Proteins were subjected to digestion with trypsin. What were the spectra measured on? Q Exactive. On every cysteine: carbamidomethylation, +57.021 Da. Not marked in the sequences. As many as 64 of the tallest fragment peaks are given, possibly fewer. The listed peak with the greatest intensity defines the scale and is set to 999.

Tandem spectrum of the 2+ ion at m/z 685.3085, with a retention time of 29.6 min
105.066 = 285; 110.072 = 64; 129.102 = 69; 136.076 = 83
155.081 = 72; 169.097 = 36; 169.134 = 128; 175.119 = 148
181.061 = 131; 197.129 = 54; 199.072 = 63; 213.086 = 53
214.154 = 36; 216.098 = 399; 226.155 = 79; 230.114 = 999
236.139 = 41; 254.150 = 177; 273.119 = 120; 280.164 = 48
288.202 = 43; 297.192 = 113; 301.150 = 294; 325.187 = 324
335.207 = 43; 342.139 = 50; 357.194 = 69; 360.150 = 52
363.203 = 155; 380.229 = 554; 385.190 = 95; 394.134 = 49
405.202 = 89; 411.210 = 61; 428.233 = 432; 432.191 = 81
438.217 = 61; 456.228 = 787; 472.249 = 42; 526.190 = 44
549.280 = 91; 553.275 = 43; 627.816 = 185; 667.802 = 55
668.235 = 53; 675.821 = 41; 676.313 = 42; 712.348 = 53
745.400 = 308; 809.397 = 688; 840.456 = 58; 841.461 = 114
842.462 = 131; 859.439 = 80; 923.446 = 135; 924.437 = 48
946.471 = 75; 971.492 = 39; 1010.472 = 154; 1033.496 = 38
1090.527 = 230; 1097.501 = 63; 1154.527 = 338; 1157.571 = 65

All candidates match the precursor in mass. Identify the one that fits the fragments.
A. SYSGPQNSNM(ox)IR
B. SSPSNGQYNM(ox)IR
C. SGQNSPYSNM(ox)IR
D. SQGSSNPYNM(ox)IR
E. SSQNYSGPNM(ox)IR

Select D (SQGSSNPYNM(ox)IR). b and y ions matched in the spectrum: 3 for A, 4 for B, 5 for C, 13 for D and 3 for E.

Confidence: 99%
Annotated peaks:
| m/z | ion |
|---|---|
| 136.076 | Y immonium |
| 175.119 | y1 |
| 199.072 | b2-NH3 |
| 216.098 | b2 |
| 273.119 | b3 |
| 288.202 | y2 |
| 342.139 | b4-H2O |
| 360.150 | b4 |
| 405.202 | y6^2 |
| 549.280 | y4 |
| 676.313 | precursor-H2O^2 |
| 712.348 | y5 |
| 745.400 | y6-CH4SO |
| 809.397 | y6 |
| 859.439 | y7-CH4SO |
| 923.446 | y7 |
| 946.471 | y8-CH4SO |
| 1010.472 | y8 |
| 1090.527 | y10-CH4SO |
| 1097.501 | y9 |
| 1154.527 | y10 |